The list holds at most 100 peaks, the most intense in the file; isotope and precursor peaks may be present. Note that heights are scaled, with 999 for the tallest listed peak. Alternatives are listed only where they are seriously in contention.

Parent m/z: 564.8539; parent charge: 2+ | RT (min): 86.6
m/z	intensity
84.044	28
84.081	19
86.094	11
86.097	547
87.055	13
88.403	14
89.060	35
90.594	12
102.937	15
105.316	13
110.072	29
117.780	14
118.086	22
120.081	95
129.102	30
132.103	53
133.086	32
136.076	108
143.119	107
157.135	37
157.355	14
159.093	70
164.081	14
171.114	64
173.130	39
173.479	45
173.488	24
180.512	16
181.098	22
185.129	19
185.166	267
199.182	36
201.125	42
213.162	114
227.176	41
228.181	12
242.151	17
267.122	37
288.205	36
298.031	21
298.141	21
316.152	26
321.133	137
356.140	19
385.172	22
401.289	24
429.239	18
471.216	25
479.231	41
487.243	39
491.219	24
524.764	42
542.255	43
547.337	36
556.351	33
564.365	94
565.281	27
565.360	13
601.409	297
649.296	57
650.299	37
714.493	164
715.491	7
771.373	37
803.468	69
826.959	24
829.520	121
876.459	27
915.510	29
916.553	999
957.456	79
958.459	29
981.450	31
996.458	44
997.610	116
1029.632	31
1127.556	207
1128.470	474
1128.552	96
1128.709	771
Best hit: VISDISLIRL
How sure: very high, 99%
PTMs: none; Elemental formula: C51H93N13O15; Calculated monoisotopic mass: 1127.6914 Da; Precursor error: +1.6 ppm; Explained intensity: 57%; Cleavages seen: 8 of 9; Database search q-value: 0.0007; Source protein: Zinc finger protein GLI2 (GLI2, P10070); Residues: 94-103; Taxon: Homo sapiens; Observed mass: 1127.693 Da; Residues the ladder does not order: S6-L7
Fragment assignments: 86.097 (L/I immonium), 132.103 (y1), 173.130 (IS-28 internal), 185.166 (a2), 199.182 (LI-28 internal), 201.125 (IS internal), 213.162 (b2), 227.176 (LI internal), 228.181 (LI internal isotope), 288.205 (y2), 298.141 (ISD-18 internal), 316.152 (ISD internal), 401.289 (y3), 429.239 (ISDI internal), 601.409 (y5), 714.493 (y6), 715.491 (y6 isotope), 829.520 (y7), 916.553 (y8), 997.610 (b9), 1029.632 (y9), 1128.709 (precursor)

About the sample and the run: Organism(s): Homo sapiens. Conditions of this sample: run type: fraction series; strain: SK-N-MC expressing HLA-A*02:01; material: cells; health: Ewing sarcoma; treatment: untreated; extract: HLA class I peptides (bb7.2 immunoprecipitation); fraction: 5. No protease was used to prepare these peptides. Instrument for these spectra: Orbitrap Fusion.